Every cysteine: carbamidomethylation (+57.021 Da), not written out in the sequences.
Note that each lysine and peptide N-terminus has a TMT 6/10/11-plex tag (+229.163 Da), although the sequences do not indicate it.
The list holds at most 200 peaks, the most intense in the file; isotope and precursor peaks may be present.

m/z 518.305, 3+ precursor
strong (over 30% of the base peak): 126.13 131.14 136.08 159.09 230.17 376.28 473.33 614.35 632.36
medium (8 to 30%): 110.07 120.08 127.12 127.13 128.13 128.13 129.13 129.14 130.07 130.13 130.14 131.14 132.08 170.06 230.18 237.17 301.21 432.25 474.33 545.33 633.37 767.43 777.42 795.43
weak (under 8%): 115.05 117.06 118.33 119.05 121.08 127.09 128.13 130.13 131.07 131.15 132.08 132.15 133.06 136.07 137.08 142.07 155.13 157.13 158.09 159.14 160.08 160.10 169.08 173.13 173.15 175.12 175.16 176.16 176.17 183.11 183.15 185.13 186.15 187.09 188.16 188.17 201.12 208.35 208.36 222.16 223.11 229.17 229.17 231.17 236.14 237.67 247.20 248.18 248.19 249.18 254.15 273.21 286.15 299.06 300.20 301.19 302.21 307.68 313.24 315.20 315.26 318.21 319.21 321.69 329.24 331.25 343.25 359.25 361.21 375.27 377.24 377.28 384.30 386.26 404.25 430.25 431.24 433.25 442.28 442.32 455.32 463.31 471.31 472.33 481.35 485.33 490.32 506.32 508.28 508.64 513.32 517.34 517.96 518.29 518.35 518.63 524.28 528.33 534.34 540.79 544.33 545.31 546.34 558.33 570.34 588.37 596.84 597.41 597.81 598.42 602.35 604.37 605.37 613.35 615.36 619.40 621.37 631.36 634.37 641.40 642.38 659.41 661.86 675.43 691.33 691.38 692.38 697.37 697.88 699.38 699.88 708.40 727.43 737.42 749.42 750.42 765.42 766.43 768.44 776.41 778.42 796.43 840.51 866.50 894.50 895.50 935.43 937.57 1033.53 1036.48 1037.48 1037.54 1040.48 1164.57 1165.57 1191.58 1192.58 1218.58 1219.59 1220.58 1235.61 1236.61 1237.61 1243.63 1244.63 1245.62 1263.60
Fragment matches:
376.28  y1+
473.33  y2+
237.17  y2++
659.41  y3+
301.21  b1+
432.25  b2+
545.33  b3+
632.36  b4+
795.43  b5+
894.50  b6+
359.25  y1-NH3+
455.32  y2-H2O+
641.40  y3-H2O+
642.38  y3-NH3+
321.69  y3-NH3++
614.35  b4-H2O+
777.42  b5-H2O+
273.21  a1+
404.25  a2+
604.37  a4+
767.43  a5+
866.50  a6+
173.13  int LS-CO
183.11  int LS-H2O
201.12  int LS
286.15  int VW
136.08  imm Y
159.09  imm W
230.17  whole tag
126.13  reporter
127.12  reporter
127.13  reporter
128.13  reporter
128.13  reporter
128.13  reporter
129.13  reporter
129.14  reporter
130.13  reporter
130.13  reporter
130.14  reporter
131.14  reporter
131.14  reporter
131.15  reporter
137.08  imm Y isotope
160.10  imm W isotope
231.17  whole tag isotope
237.67  y2++ isotope
302.21  b1+ isotope
377.28  y1+ isotope
433.25  b2+ isotope
474.33  y2+ isotope
546.34  b3+ isotope
605.37  a4+ isotope
615.36  b4-H2O+ isotope
633.37  b4+ isotope
634.37  b4+ 2nd isotope
768.44  a5+ isotope
778.42  b5-H2O+ isotope
796.43  b5+ isotope
895.50  b6+ isotope
Possible sequences:
  AMLSYVWPK	near certain, 99%
Modifications: only the fixed ones
Molecular formula: C69[13C]8H119N13[15N]2O16S
Bonds covered: 8 of 8
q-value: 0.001
From protein: Iron-sulfur clusters transporter ABCB7, mitochondrial (ABCB7, O75027)
Measured neutral mass: 1551.893 Da

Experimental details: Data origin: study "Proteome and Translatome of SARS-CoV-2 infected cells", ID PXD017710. The specimen is from Homo sapiens. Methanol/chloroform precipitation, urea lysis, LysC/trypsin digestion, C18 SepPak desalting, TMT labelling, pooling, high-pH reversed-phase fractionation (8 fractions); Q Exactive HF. Recorded for this sample: run type: fraction series; material: cells; fraction: 8. Proteins were proteolysed with trypsin. Acquisition: HCD on Q Exactive HF.